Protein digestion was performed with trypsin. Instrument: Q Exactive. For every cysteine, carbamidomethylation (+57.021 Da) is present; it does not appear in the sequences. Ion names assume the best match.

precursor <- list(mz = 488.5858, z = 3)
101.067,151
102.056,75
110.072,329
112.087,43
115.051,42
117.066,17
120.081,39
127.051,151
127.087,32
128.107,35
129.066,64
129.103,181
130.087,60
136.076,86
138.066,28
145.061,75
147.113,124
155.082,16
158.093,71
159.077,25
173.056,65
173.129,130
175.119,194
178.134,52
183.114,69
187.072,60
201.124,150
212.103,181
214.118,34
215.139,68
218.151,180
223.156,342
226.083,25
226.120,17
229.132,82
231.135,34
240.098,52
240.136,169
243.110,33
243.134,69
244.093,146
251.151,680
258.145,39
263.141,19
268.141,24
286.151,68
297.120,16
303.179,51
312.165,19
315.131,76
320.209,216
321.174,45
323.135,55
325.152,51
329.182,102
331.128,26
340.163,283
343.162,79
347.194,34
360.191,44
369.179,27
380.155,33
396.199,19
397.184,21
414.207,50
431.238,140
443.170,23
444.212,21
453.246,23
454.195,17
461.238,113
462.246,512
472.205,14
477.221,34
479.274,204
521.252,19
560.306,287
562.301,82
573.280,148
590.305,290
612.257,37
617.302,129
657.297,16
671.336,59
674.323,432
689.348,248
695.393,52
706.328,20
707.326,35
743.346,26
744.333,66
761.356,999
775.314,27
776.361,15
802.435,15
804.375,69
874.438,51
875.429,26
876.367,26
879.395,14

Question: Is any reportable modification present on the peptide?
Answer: No modification to report.

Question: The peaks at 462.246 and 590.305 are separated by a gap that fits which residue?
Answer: gap=128.059; residue=glutamine (Q); residue mass=128.059

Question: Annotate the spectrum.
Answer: y1+ (175.12) | y2+ (303.18) | y3+ (431.24) | y5+ (617.30) | y6+ (674.32) | y7+ (761.36) | y8+ (874.44) | b2+ (251.15) | b4+ (462.25) | b5+ (590.31) | y1-NH3+ (158.09) | y2-NH3+ (286.15) | y3-NH3+ (414.21) | y6-NH3+ (657.30) | y7-H2O+ (743.35) | y7-NH3+ (744.33) | b5-NH3+ (573.28) | a2+ (223.16) | a3+ (320.21) | internal GG (115.05) | internal SG-CO (117.07) | internal SG-H2O (127.05) | internal SG (145.06) | internal GE-CO (159.08) | internal LS-CO (173.13) | internal LS-H2O (183.11) | internal GE (187.07) | internal LS (201.12) | internal PN (212.10) | internal GGE-H2O (226.08) | internal LSG-H2O (240.14) | internal NQ (243.11) | internal GGE (244.09) | internal LSG (258.15) | internal GEQ-H2O (297.12) | internal GEQ (315.13) | internal QLS (329.18) | internal SGGE (331.13) | internal PNQ (340.16) | internal LPNQ (453.25) | E immonium (102.06) | H immonium (110.07) | R-NH3 immonium (112.09)

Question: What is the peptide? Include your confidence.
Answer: {"HLPNQLSGGEQQR": 0.99}
Likely co-fragmented peptide: GDLEVNEAK, 2+, precursor 487.75. Ions: y1+ (147.11) | b2+ (173.06) | y2+ (218.15) | y3+ (347.19) | y4+ (461.24) | y5+ (560.31) | y6+ (689.35) | y7+ (802.44)